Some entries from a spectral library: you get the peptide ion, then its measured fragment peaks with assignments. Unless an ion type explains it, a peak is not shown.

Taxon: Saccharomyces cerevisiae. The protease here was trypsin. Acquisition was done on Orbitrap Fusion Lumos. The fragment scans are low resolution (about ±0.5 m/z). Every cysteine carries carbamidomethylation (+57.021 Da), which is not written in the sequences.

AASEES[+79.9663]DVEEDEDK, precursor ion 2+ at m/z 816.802
129.1, Intensität 68 (y1-H2O)
143.1, Intensität 65 (b2)
147.2, Intensität 49 (y1)
212.1, Intensität 50 (b3-H2O)
230.2, Intensität 43 (b3)
262.1, Intensität 47 (y2)
391.2, Intensität 82 (y3)
506.2, Intensität 86 (y4)
507.2, Intensität 33 (y4 isotope)
635.3, Intensität 100 (y5)
764.3, Intensität 100 (y6)
765.4, Intensität 30 (y6 isotope)
863.4, Intensität 46 (y7)
1047.4, Intensität 44 (y9-H3PO4)
1176.5, Intensität 71 (y10-H3PO4)
1177.5, Intensität 31 (y10-H3PO4 isotope)
Confidence in the match: very likely, 90%
Competing matches: AAS[+79.9663]EESDVEEDEDK, long shot, 10%

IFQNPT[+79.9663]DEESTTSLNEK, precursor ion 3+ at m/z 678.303
120.2, Intensität 25 (F immonium)
129.0, Intensität 52 (y1-H2O)
147.1, Intensität 34 (y1)
233.2, Intensität 86 (a2)
243.1, Intensität 29 (b2-H2O)
258.1, Intensität 25 (y2-H2O)
261.2, Intensität 53 (b2)
276.2, Intensität 49 (y2)
373.1, Intensität 31 (y3-NH3)
389.1, Intensität 23 (b3)
390.1, Intensität 68 (y3)
485.2, Intensität 23 (b4-H2O or y4-H2O)
503.2, Intensität 47 (y4 or b4)
590.4, Intensität 92 (y5)
662.9, Intensität 45 (b11-H2O++)
691.3, Intensität 100 (y6)
692.3, Intensität 27 (y6 isotope)
792.5, Intensität 40 (y7)
879.4, Intensität 66 (b15++ or y8)
1008.5, Intensität 26 (y9)
Confidence in the match: near certain, 98%